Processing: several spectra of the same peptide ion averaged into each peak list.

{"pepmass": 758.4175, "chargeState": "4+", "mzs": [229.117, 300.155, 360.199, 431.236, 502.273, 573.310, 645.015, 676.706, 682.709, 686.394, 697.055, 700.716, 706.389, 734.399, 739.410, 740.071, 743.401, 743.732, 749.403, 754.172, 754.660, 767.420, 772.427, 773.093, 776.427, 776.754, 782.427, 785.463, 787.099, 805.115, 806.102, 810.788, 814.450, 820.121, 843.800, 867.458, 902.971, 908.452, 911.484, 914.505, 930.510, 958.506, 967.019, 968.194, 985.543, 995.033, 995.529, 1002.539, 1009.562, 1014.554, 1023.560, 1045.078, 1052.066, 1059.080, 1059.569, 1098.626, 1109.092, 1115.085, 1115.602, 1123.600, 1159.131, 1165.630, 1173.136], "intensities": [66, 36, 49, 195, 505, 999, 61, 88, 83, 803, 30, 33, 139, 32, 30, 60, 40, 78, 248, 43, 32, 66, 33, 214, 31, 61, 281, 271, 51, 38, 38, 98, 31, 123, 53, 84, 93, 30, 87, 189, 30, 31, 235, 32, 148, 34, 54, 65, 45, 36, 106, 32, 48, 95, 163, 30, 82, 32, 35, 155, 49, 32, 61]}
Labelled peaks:
y4	502.27
y7 +AAV	743.40
y19++	1009.56
y23++	1165.63
b9	814.45
b23++	1109.09
b10-H2O	867.46
b12-H2O	995.53
p-NH3++++	754.17
Match: STAIGSLALAAGGFSLPFTLRNAAAAVQQAR, about even

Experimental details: Species sampled: Escherichia coli. Fragmentation type: HCD.